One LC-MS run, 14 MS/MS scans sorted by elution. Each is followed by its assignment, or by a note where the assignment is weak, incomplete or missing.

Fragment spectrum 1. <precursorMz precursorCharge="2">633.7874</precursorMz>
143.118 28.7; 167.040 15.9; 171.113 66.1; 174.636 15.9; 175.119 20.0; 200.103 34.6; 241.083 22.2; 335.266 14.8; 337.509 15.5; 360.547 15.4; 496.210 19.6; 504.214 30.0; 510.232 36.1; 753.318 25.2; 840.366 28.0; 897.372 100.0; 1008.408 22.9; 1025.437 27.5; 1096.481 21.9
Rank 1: VAAQGSQDGYDR (99%)
Formula: C51H79N17O21 | Protein: DNA, SC012 (AO090012000695, Q2UC87) | Organism: Aspergillus oryzae | Cleavage: one end was not made by the enzyme | Residues the ladder does not order: V1-A2, G5-S6, Q7-D8, G9-D11
Assigned peaks:
143.118	a(2)
171.113	b(2)
175.119	y(1)
200.103	AQ internal
504.214	y(9)-H2O++
510.232	y(4)
753.318	y(6)
897.372	y(8)
1008.408	y(9)-NH3
1025.437	y(9)

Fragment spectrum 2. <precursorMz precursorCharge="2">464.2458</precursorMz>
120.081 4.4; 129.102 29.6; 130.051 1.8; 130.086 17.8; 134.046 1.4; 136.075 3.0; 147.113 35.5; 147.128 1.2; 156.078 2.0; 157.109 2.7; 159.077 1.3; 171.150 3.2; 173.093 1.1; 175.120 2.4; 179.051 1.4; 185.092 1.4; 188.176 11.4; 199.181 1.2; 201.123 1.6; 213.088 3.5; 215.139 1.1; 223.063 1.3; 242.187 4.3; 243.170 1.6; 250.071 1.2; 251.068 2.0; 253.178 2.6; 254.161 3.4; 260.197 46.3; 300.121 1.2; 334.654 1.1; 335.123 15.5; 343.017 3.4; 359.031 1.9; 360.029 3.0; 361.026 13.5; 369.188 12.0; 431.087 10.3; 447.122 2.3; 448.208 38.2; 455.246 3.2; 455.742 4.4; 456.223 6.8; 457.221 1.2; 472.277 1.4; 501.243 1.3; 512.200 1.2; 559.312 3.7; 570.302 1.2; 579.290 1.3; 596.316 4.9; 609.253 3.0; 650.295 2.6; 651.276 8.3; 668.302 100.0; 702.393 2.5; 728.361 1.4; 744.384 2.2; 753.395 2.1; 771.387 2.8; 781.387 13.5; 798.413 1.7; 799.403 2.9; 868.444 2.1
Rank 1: RPDSPDLK (99%)
Formula: C39H66N12O14 | Protein: Extracellular metalloproteinase NpI (NpI, Q2U1G7) | Organism: Aspergillus oryzae | Cleavage: one end was not made by the enzyme | Residues the ladder does not order: P5-D6
Assigned peaks:
129.102	y(1)-H2O
130.086	y(1)-NH3
147.113	y(1)
185.092	SP internal
213.088	PD internal
242.187	y(2)-H2O
243.170	y(2)-NH3
254.161	b(2)
260.197	y(2)
300.121	PDS internal
334.654	b(6)++
369.188	b(3)
455.246	precursor-H2O++
456.223	b(4)
472.277	y(4)
512.200	PDSPD internal
559.312	y(5)
650.295	b(6)-H2O
651.276	b(6)-NH3
668.302	b(6)
753.395	a(7)
771.387	y(7)
781.387	b(7)

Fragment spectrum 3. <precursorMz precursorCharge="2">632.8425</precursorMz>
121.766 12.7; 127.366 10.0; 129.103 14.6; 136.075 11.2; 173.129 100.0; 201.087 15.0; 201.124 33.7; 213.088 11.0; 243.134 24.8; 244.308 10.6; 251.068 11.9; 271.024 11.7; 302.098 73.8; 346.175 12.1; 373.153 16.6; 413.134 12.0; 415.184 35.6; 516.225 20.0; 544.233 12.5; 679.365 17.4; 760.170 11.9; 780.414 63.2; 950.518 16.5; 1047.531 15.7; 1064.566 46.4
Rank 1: TVNGLTSSSVTAK (90%)
Formula: C52H93N15O21 | Protein: DNA, SC012 (AO090012000038, Q2UDT4) | Organism: Aspergillus oryzae | Cleavage: one end was not made by the enzyme | Residues the ladder does not order: T1-V2, G4-L5, S7-T11, A12-K13
Assigned peaks:
129.103	y(1)-H2O
173.129	a(2)
201.124	b(2)
679.365	y(7)
780.414	y(8)
950.518	y(10)
1047.531	b(11)
1064.566	y(11)

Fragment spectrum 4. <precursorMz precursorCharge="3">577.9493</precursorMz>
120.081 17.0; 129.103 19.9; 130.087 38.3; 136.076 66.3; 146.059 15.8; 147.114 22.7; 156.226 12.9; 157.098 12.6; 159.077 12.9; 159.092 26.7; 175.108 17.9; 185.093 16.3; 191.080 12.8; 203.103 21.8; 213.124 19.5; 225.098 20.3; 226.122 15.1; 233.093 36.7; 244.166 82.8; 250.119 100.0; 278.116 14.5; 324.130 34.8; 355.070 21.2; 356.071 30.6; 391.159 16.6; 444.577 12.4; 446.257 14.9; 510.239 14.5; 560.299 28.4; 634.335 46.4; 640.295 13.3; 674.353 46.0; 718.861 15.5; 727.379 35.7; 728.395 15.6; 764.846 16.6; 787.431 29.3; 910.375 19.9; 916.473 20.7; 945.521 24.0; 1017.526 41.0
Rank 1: NYADHITELNNTTPK with an M+1 precursor (99%)
Formula: C74H115N21O27 | Protein: DNA, SC005 (AO090005001464, Q2UPY0) | Organism: Aspergillus oryzae | Residues the ladder does not order: N1-Y2, A3-D4, H5-I6
Assigned peaks:
129.103	y(1)-H2O
130.087	y(1)-NH3
136.076	immonium Y
147.114	y(1)
175.108	TT-CO internal
185.093	TT-H2O internal
203.103	TT internal
244.166	y(2)
250.119	a(2)
278.116	b(2)
324.130	ADH internal
446.257	y(4)
560.299	y(5)
634.335	y(11)++
674.353	y(6)
718.861	y(13)-NH3++
727.379	y(13)++
787.431	y(7)
916.473	y(8)
1017.526	y(9)

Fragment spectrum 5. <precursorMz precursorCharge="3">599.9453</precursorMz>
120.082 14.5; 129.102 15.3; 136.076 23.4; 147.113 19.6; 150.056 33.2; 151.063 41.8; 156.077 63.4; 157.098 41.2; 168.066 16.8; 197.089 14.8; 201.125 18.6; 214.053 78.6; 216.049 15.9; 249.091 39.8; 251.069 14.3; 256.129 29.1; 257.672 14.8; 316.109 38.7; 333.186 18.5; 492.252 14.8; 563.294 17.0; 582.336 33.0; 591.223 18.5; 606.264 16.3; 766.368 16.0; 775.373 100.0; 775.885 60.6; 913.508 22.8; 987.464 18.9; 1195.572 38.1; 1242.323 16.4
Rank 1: TM[Oxidation]PSAVHASSGLDVLC[Carbamidomethyl]H (90%)
Formula: C74H120N22O26S2 | Protein: hydroxyacid-oxoacid transhydrogenase (AO090003000243, Q2ULW4) | Organism: Aspergillus oryzae | Cleavage: one end was not made by the enzyme | Residues the ladder does not order: T1-M2, P3-V6, H7-A8, S9-L15
Assigned peaks:
156.077	y(1)
249.091	b(2)
256.129	PSA internal
316.109	y(2)
563.294	PSAVHA internal
766.368	y(15)-H2O++
775.373	y(15)++
987.464	y(9)
1195.572	y(11)

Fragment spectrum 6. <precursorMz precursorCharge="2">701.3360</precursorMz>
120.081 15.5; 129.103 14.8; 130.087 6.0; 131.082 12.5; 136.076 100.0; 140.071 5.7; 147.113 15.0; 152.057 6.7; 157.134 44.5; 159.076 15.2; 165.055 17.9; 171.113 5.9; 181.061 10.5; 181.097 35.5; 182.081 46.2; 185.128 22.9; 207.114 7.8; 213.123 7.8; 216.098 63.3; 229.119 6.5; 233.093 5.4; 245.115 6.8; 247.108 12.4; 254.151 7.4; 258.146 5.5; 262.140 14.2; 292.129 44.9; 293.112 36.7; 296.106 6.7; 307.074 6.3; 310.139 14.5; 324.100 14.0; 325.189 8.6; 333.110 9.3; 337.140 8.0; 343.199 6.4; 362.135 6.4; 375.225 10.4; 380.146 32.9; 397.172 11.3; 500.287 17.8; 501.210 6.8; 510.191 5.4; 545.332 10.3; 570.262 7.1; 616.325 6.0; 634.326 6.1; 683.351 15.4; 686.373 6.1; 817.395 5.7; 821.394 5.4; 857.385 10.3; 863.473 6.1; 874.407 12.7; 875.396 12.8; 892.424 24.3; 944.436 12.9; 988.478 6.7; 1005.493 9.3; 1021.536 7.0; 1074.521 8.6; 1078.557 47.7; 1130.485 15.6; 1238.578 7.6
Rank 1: AIGTYQNSGLSQY (99%)
Formula: C61H92N16O22 | Protein: alkaline phosphatase (AO090012000725, Q2UC62) | Organism: Aspergillus oryzae | Cleavage: one end was not made by the enzyme | Residues the ladder does not order: A1-I2, G3-T4, Y5-Q6, N7-G9
Assigned peaks:
131.082	GT-CO internal
136.076	immonium Y
157.134	a(2)
159.076	GT internal
171.113	IG internal
182.081	y(1)
185.128	b(2)
216.098	SQ internal
258.146	SGL internal
292.129	y(2)-H2O
293.112	y(2)-NH3
310.139	y(2)
325.189	b(4)-H2O
343.199	b(4)
380.146	y(3)-NH3
397.172	y(3)
634.326	b(6)
817.395	b(8)-H2O
874.407	b(9)-H2O
875.396	b(9)-NH3
892.424	b(9)
988.478	b(10)-NH3
1005.493	b(10)
1074.521	b(11)-H2O

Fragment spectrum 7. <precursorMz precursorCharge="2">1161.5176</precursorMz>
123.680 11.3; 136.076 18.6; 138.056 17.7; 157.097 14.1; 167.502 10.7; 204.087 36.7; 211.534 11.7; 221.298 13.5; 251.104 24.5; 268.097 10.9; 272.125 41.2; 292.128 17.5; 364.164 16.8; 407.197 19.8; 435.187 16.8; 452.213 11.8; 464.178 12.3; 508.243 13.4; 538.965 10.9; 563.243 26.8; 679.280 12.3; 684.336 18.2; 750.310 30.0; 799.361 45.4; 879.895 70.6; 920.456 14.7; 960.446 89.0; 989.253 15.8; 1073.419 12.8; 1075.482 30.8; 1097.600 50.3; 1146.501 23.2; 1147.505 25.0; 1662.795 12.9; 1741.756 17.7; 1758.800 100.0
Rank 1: GVDYQPGGSSNLADPIADAEGC[Carbamidomethyl]K with an M+1 precursor (90%)
Formula: C96H149N27O38S | Protein: 1,3-beta-glucanosyltransferase (AO090701000389, Q2U8L0) | Organism: Aspergillus oryzae | Residues the ladder does not order: G1-V2, P6-L12, P15-I16, D18-E20, G21-K23
Assigned peaks:
136.076	immonium Y
157.097	b(2)
272.125	b(3)
292.128	YQ internal
364.164	y(3)
435.187	b(4)
563.243	b(5)
679.280	y(6)
750.310	y(7)
879.895	y(18)++
960.446	y(9)
1075.482	y(10)
1146.501	y(11)
1147.505	y(11) 13C
1741.756	y(18)-NH3
1758.800	y(18)

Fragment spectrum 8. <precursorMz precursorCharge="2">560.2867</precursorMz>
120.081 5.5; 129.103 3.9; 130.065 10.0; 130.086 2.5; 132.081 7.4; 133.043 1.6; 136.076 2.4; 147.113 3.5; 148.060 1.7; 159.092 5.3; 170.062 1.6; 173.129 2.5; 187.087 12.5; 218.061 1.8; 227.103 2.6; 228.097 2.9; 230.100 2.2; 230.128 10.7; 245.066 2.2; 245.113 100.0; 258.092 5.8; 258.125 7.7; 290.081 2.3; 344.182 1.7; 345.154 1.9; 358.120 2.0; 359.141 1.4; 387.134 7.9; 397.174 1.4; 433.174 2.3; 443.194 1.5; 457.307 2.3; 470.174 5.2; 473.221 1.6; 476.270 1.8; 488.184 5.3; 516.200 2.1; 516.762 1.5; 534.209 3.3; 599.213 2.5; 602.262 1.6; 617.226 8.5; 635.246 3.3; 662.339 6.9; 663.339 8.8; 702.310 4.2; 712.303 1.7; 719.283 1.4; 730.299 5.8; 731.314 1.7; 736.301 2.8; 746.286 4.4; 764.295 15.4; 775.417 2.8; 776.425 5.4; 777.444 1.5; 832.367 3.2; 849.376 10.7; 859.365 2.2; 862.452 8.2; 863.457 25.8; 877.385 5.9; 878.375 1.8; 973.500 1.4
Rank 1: AWSLGEDTLK (80%)
Assigned peaks:
129.103	y(1)-H2O
130.086	y(1)-NH3
147.113	y(1)
159.092	immonium W
230.128	a(2)
258.125	b(2)
345.154	b(3)
476.270	y(4)
662.339	y(6)
775.417	y(7)
862.452	y(8)

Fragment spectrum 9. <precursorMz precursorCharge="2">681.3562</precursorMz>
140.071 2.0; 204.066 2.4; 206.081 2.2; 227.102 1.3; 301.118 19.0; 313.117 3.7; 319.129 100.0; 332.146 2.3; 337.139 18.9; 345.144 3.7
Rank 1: no reliable match

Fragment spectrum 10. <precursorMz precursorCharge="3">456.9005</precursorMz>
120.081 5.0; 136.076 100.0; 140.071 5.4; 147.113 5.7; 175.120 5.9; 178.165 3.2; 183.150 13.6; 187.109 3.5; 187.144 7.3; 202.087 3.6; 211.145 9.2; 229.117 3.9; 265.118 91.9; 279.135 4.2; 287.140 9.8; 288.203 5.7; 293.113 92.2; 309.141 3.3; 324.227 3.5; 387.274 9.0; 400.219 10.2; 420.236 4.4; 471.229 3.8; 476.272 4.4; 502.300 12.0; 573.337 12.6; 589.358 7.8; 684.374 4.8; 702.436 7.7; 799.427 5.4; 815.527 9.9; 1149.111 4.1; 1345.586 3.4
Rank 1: YEYIPEADVIR with an M+1 precursor (99%)
Formula: C63H94N14O20 | Protein: DNA, SC005 (AO090005000386, Q2USK9) | Organism: Aspergillus oryzae | Residues the ladder does not order: Y1-E2, Y3-I4, P5-E6
Assigned peaks:
136.076	immonium Y
175.120	y(1)
183.150	IP-CO internal
211.145	IP internal
265.118	a(2)
288.203	y(2)
293.113	b(2)
387.274	y(3)
400.219	y(7)++
502.300	y(4)
573.337	y(5)
684.374	y(6)-H2O
799.427	y(7)

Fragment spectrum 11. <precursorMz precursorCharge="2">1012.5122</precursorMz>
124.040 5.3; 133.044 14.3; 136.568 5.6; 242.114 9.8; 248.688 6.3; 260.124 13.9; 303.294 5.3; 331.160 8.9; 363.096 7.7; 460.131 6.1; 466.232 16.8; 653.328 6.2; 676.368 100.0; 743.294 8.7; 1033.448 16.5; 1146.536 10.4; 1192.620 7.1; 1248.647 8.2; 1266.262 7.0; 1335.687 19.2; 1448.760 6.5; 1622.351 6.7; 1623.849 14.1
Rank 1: TSAAASSISGSDLSIPITW[Dioxidation]K (40%)
Assigned peaks:
242.114	b(3)-H2O
260.124	b(3)
331.160	b(4)
466.232	y(3)
676.368	y(5)
1248.647	y(11)
1335.687	y(12)
1448.760	y(13)

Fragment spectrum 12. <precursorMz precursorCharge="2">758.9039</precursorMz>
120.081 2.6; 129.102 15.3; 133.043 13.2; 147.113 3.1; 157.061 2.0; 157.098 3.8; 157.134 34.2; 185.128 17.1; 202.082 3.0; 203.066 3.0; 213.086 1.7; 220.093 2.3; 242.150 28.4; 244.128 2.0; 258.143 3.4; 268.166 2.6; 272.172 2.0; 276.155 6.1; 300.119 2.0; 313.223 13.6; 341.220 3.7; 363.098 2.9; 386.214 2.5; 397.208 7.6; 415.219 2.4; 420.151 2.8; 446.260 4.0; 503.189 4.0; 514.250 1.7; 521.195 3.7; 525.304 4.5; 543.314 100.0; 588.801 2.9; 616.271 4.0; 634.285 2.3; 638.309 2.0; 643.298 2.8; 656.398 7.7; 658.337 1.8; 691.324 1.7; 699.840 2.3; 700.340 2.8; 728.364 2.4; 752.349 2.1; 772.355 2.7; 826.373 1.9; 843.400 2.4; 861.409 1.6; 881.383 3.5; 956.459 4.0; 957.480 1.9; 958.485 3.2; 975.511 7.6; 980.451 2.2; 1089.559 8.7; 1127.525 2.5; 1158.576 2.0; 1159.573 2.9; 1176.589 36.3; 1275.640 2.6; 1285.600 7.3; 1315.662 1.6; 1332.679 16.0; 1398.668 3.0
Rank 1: AIGVSNW[Dioxidation]TIPGLEK (85%)
Formula: C68H109N17O22 | Protein: D-xylose reductase [NAD(P)H] (AO090003001045, Q2UJW6) | Organism: Aspergillus oryzae | Residues the ladder does not order: A1-I2, W7-T8, G11-L12
Assigned peaks:
129.102	y(1)-H2O
147.113	y(1)
157.098	GV internal
157.134	a(2)
185.128	b(2)
202.082	SN internal
242.150	b(3)
244.128	GVS internal
258.143	y(2)-H2O
268.166	IPG internal
276.155	y(2)
313.223	a(4)
341.220	b(4)
397.208	PGLE internal
420.151	SNW[Dioxidation] internal
446.260	y(4)
521.195	SNW[Dioxidation]T internal
525.304	y(5)-H2O
543.314	y(5)
588.801	y(10)++
656.398	y(6)
658.337	y(12)-NH3++
843.400	b(8)-H2O
861.409	b(8)
958.485	y(8)-NH3
975.511	y(8)
1089.559	y(9)
1158.576	y(10)-H2O
1159.573	y(10)-NH3
1176.589	y(10)
1315.662	y(12)-NH3
1332.679	y(12)

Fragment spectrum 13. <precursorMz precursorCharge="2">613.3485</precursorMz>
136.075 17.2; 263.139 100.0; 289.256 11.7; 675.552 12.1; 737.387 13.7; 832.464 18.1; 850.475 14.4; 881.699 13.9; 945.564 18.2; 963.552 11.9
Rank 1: ILLAHSGGTLPF (60%)
Assigned peaks:
263.139	y(2)
832.464	b(9)-H2O
850.475	b(9)
945.564	b(10)-H2O
963.552	b(10)

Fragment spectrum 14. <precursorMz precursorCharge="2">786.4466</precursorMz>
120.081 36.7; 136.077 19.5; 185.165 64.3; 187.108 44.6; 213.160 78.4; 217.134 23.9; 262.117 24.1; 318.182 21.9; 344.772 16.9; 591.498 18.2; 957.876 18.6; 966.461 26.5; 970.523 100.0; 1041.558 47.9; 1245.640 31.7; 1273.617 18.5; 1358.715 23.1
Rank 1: VLLGFAPVDLDVGQK with an M+1 precursor (90%)
Formula: C73H119N17O21 | Protein: beta-glucosidase (AO090005000337, Q2USQ4) | Organism: Aspergillus oryzae | Residues the ladder does not order: V1-L2, G4-F5, P7-K15
Assigned peaks:
120.081	immonium F
185.165	a(2)
213.160	b(2)
318.182	LGF internal
970.523	y(9)
1041.558	y(10)
1245.640	y(12)
1358.715	y(13)

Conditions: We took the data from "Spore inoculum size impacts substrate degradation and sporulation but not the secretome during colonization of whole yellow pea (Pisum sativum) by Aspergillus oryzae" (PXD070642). The study covers Lathyrus oleraceus and Aspergillus oryzae RIB40. Sample conditions: material: aqueous extract of colonized pea; time: 7 days; medium: whole yellow pea (solid-state fermentation). Digested with trypsin. MS used: Orbitrap Exploris 480.